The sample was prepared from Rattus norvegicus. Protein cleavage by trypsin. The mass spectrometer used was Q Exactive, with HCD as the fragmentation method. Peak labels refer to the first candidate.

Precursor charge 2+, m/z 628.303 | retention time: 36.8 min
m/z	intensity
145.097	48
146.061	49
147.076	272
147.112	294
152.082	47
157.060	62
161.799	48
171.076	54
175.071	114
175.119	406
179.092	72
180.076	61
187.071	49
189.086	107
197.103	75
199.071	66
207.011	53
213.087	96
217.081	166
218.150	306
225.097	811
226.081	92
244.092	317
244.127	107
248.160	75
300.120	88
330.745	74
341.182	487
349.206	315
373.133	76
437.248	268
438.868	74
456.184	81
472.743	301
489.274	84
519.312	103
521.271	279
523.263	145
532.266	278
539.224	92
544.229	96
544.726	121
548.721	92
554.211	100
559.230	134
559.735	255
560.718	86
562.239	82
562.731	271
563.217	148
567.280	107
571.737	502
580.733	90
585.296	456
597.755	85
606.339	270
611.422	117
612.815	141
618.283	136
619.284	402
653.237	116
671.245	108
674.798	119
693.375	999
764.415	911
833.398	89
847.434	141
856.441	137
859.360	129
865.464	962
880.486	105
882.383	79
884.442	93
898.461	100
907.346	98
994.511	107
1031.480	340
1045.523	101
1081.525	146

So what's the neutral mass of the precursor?
Using (m/z − 1.00728) × 2, the mass is 1254.591 Da.

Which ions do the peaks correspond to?
147.076  a2
147.112  y1
157.060  b2-18
175.071  b2
244.092  b3-18
248.160  y2
349.206  y3
373.133  b4-18
519.312  y5
532.266  y11-18(2+)
606.339  y6
693.375  y7
764.415  y8
865.464  y9
994.511  y10
1081.525  y11

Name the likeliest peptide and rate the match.
SSSETASSGLTTK 0.99